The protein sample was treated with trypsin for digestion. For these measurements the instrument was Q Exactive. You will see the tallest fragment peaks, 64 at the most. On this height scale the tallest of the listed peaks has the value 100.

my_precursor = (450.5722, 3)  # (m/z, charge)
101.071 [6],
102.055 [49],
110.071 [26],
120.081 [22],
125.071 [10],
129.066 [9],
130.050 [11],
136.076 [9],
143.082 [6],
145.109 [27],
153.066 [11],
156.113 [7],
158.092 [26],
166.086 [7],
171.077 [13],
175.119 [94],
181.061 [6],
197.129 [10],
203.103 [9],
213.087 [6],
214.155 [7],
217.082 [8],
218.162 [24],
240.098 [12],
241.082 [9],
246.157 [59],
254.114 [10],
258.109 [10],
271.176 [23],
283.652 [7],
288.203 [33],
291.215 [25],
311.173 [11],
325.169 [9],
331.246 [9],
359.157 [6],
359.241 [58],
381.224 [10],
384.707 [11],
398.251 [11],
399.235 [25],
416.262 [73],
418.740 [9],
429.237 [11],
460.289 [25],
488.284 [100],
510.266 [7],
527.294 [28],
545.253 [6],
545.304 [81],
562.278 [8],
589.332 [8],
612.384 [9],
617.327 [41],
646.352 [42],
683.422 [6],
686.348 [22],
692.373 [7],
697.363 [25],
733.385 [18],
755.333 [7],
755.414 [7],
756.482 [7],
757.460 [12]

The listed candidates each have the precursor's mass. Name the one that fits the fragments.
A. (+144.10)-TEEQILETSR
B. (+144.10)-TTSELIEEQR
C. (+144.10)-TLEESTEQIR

Best fit: C
Matching the b and y ions to the spectrum gives 2 for A, 2 for B and 10 for C.

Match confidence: secure
Annotation:
  101.071 Q immonium
  102.055 E immonium
  145.109 intact tag
  158.092 y1-NH3
  175.119 y1
  217.082 internal ES
  218.162 a1
  240.098 internal EQ-H2O
  246.157 b1
  258.109 internal EQ
  271.176 y2-NH3
  288.203 y2
  331.246 a2
  359.157 internal TEQ
  359.241 b2
  398.251 y3-H2O
  399.235 y3-NH3
  416.262 y3
  460.289 a3
  488.284 b3
  527.294 y4-H2O
  545.304 y4
  589.332 a4
  617.327 b4
  646.352 y5
  686.348 b5-H2O
  733.385 y6